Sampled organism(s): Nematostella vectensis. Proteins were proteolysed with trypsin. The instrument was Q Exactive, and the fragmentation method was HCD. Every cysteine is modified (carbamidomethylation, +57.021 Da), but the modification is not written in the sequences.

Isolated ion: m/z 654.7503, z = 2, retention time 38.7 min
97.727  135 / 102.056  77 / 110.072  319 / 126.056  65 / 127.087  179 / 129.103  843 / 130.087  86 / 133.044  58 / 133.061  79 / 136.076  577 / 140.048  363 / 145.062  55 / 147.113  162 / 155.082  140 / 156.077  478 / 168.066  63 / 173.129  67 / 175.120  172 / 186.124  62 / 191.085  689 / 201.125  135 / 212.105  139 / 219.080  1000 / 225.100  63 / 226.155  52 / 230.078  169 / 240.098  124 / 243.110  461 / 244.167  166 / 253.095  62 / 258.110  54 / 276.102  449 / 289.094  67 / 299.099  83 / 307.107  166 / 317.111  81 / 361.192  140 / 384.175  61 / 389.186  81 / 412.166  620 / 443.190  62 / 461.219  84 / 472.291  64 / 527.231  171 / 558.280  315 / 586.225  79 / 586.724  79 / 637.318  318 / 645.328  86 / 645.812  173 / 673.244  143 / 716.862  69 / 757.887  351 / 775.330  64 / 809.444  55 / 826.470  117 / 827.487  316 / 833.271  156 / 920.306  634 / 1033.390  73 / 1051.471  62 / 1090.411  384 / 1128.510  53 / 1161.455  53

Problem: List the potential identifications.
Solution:
1) M(+15.99)AGLSCDDAESH | high, 99%

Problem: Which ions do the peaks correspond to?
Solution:
| m/z | ion |
|---|---|
| 102.056 | immonium E |
| 110.072 | immonium H |
| 133.044 | immonium C(cam) |
| 155.082 | b2-CH4SO |
| 156.077 | y1 |
| 191.085 | a2 |
| 212.105 | b3-CH4SO |
| 219.080 | b2 |
| 225.100 | y2-H2O |
| 243.110 | y2 |
| 276.102 | b3 |
| 361.192 | a4 |
| 389.186 | b4 |
| 443.190 | y4 |
| 673.244 | y6 |
| 833.271 | y7 |
| 920.306 | y8 |
| 1033.390 | y9 |
| 1090.411 | y10 |
| 1161.455 | y11 |

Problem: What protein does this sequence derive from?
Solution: Thioredoxin domain-containing protein (NEMVEDRAFT_v1g234225, A7RMT9), residues 65 to 76.

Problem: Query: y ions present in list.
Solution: y1, y2, y4, y6, y7, y8, y9, y10 and y11.